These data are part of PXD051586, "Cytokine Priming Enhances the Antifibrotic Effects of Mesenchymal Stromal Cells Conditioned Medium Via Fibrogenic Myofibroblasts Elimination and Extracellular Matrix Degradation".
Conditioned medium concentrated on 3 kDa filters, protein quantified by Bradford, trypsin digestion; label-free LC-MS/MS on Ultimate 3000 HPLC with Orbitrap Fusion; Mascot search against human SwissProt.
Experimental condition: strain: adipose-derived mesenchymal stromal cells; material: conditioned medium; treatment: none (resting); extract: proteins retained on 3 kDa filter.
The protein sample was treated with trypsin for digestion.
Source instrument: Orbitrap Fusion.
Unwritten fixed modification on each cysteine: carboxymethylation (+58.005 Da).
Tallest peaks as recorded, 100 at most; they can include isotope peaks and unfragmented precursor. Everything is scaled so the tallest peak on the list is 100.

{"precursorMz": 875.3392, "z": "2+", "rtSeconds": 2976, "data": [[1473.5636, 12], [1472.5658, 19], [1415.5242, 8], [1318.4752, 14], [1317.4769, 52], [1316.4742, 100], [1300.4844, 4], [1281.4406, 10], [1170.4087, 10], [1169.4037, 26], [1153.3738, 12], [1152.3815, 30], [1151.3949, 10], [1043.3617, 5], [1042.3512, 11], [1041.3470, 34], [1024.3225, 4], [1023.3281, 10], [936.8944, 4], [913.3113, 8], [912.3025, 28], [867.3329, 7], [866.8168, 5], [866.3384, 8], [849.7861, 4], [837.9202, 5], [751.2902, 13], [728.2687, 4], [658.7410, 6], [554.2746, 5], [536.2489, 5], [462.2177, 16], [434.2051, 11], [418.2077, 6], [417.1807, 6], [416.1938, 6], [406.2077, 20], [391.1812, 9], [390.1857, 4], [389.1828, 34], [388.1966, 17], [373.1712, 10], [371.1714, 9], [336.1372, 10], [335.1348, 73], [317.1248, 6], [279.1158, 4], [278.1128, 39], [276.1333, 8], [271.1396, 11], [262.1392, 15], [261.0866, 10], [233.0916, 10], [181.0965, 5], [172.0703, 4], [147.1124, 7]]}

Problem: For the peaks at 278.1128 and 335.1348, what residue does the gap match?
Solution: For a gap of 57.0220, the match is glycine (G), with residue mass 57.0215.

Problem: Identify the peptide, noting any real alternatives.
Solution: YNGVFQECCQAEDK, almost certain, 99%

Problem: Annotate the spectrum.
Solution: {"147.1124": "y1", "262.1392": "y2", "391.1812": "y3", "462.2177": "y4", "751.2902": "y6", "912.3025": "y7", "1041.3470": "y8", "1169.4037": "y9", "1316.4742": "y10", "658.7410": "y10(2+)", "1472.5658": "y12", "278.1128": "b2", "335.1348": "b3", "434.2051": "b4", "373.1712": "y3-H2O", "1023.3281": "y8-H2O", "1151.3949": "y9-H2O", "1152.3815": "y9-NH3", "728.2687": "y12-NH3(2+)", "261.0866": "b2-NH3", "317.1248": "b3-H2O", "416.1938": "b4-H2O", "406.2077": "a4", "866.3384": "precursor-H2O(2+)", "866.8168": "precursor-NH3(2+)", "172.0703": "internal-NG", "271.1396": "internal-NGV", "276.1333": "internal-FQ", "418.2077": "internal-NGVF", "279.1158": "b2+i", "336.1372": "b3+i", "913.3113": "y7+i", "1024.3225": "y8-H2O+i", "1042.3512": "y8+i", "1043.3617": "y8+2i", "1170.4087": "y9+i", "1317.4769": "y10+i", "1318.4752": "y10+2i", "1473.5636": "y12+i"}